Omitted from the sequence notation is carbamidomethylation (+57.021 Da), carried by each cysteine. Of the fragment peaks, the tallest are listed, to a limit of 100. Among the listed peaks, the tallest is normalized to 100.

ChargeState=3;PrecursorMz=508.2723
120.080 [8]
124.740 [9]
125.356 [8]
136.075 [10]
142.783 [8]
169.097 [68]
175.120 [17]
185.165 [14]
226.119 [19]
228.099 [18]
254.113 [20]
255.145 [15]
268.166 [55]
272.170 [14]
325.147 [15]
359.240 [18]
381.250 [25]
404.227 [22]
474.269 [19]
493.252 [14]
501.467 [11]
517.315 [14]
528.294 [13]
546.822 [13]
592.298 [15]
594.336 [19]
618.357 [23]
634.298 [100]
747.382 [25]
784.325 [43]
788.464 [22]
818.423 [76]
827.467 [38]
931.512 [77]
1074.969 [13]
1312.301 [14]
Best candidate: [-18.0106]-EAAAPAVLALCDALR
Est. probability: 0.70
Observed mass: 1521.795 Da
Labelled peaks:
169.097 → int(AP)
175.120 → y1+
226.119 → a3+
254.113 → b3+
268.166 → int(PAV)
325.147 → b4+
359.240 → y3+
381.250 → int(PAVL)
474.269 → y4+
634.298 → y5+
747.382 → y6+
818.423 → y7+
931.512 → y8+

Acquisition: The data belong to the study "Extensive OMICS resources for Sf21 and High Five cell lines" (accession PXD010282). Species listed for the study: Spodoptera frugiperda and Trichoplusia ni. The sample: strain: High Five; material: cells; extract: tryptic peptides, high pH reversed-phase prefractionated; method: MaxQuant Andromeda peak list, HCD FTMS. Proteolytic enzyme: trypsin. Multiply charged fragments may be listed at their singly charged m/z, since the data were charge-deconvoluted.